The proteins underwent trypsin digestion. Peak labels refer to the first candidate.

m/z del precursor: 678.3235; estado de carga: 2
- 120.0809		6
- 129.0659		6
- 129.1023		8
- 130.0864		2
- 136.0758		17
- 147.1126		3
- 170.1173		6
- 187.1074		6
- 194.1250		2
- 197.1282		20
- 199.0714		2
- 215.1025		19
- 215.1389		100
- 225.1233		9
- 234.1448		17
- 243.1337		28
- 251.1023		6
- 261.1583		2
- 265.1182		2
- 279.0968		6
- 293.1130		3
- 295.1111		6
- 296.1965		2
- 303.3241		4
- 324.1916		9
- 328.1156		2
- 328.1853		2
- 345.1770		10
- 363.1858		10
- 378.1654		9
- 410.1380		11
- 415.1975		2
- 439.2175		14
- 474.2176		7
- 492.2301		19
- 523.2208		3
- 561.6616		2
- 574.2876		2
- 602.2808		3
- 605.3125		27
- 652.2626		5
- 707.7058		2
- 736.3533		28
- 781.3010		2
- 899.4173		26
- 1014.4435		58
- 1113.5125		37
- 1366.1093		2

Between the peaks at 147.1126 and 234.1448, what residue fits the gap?
They sit 87.0322 apart, and that matches serine (S) (residue mass 87.0320).

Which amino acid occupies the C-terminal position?
Lysine [K].

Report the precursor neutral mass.
Mass (neutral) 1354.632 Da, computed as (m/z − 1.00728) × 2.

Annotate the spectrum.
ion	m/z
y(1)-H2O	129.10
y(1)-NH3	130.09
immonium Y	136.08
y(1)	147.11
internal VD-CO	187.11
internal VD	215.10
a(2)	215.14
b(2)-H2O	225.12
y(2)	234.14
b(2)	243.13
internal DY-CO	251.10
internal DY	279.10
internal YM	295.11
b(3)-H2O	324.19
internal IVD	328.19
y(3)-H2O	345.18
y(3)	363.19
internal VDY	378.17
internal DYM	410.14
b(4)-H2O	439.22
y(4)-H2O	474.22
y(4)	492.23
internal DYML	523.22
b(5)-H2O	602.28
y(5)	605.31
y(6)	736.35
y(7)	899.42
y(8)	1014.44
y(9)	1113.51

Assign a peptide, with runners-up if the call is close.
EIVDYMLEESK 99%

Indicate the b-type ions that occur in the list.
b2.

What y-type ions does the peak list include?
y1, y2, y3, y4, y5, y6, y7, y8 and y9.

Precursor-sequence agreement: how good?
Computed m/z 678.3236, giving -0.1 ppm error.

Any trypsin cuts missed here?
Count: 0.